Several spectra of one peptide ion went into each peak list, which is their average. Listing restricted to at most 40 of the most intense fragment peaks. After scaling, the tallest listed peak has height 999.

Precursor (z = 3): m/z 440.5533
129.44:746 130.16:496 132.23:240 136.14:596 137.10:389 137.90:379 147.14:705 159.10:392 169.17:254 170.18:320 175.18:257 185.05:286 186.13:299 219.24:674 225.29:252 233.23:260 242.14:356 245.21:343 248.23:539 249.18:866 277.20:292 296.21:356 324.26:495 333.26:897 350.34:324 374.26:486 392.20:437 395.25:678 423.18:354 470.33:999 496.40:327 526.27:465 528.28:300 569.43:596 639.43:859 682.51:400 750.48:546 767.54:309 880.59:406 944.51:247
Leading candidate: VFEDM(+15.99)LVHWK (prob. 99%)
Elemental formula: C62H90N14O16S; Intensity explained: 28%
Assignments:
129.44 746 ?
130.16 496 ?
132.23 240 ?
136.14 596 ?
137.10 389 ?
137.90 379 ?
147.14 705 y_1
159.10 392 imm(W)
169.17 254 ?
170.18 320 ?
175.18 257 ?
185.05 286 ?
186.13 299 ?
219.24 674 a_2
225.29 252 ?
233.23 260 ?
242.14 356 ?
245.21 343 ?
248.23 539 ?
249.18 866 ?
277.20 292 y_6 3+
296.21 356 ?
324.26 495 ?
333.26 897 y_2
350.34 324 ?
374.26 486 ?
392.20 437 ?
395.25 678 ?
423.18 354 ?
470.33 999 y_3
496.40 327 ?
526.27 465 ?
528.28 300 ?
569.43 596 y_4
639.43 859 ?
682.51 400 y_5
750.48 546 ?
767.54 309 ?
880.59 406 ?
944.51 247 y_7

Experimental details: Material from Zea mays was analysed. Fragmentation by HCD. Fragment tolerance: 0.5 m/z.